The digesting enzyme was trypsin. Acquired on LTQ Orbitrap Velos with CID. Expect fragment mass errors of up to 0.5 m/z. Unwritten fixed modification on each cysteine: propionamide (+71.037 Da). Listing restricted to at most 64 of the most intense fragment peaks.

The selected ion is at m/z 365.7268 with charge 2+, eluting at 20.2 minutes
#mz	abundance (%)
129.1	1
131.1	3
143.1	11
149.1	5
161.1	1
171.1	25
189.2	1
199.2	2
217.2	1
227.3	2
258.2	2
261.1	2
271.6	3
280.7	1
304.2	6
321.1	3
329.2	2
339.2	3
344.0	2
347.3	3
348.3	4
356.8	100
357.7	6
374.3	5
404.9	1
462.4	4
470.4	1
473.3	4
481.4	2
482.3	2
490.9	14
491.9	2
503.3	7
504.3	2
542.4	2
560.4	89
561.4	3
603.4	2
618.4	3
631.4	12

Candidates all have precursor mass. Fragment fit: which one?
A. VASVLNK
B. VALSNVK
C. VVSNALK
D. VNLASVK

A. Match counts for b and y ions: 10 for A, 4 for B, 2 for C and 1 for D.

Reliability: 0.99
Labelled peaks: precursor-H2O^2 356.8 | y(5) 560.4 | b(2) 171.1 | y(6) 631.4 | a(2) 143.1 | y(3) 374.3 | y(4) 473.3 | b(4)-H2O 339.2 | y(5) M+1 561.4 | y(5)-H2O 542.4 | b(3) 258.2 | a(4) 329.2 | y(2) 261.1